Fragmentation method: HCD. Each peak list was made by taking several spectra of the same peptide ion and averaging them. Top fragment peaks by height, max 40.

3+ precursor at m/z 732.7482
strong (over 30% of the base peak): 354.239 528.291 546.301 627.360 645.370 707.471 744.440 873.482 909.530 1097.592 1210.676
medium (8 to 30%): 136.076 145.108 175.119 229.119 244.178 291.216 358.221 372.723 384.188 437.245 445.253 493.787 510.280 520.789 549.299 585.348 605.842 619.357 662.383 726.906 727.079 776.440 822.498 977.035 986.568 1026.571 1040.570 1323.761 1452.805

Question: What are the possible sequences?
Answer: (+144.10)-VNSTVVELLGMSDLFK(+144.10)R
Posterior probability: 99%

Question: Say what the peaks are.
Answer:
  175.119 y1 +R
  707.471 y4 +LFK(+144.10)
  354.239 y4++
  822.498 y5 +D
  909.530 y6 +S
  1040.570 y7 +M
  520.789 y7++
  1097.592 y8 +G
  549.299 y8++
  1210.676 y9 +L
  605.842 y9++
  1323.761 y10 +L
  662.383 y10++
  1452.805 y11 +E
  726.906 y11++
  776.440 y12++ +V
  977.035 y16++
  244.178 b1 +(+144.10)-V
  358.221 b2 +N
  445.253 b3 +S
  546.301 b4 +T
  645.370 b5 +V
  744.440 b6 +V
  873.482 b7 +E
  986.568 b8 +L
  528.291 b4-H2O
  627.360 b5-H2O
  727.079 p-NH3+++
  229.119 internal-VE
  145.108 intact tag

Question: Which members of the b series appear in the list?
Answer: b1, b2, b3, b4, b5, b6, b7 and b8.

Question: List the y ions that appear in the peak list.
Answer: y1, y4, y5, y6, y7, y8, y9, y10, y11, y12 and y16.

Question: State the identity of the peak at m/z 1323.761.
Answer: m/z 1323.761 corresponds to y10, i.e. the last 10 residues (LLGMSDLFKR), charge 1+.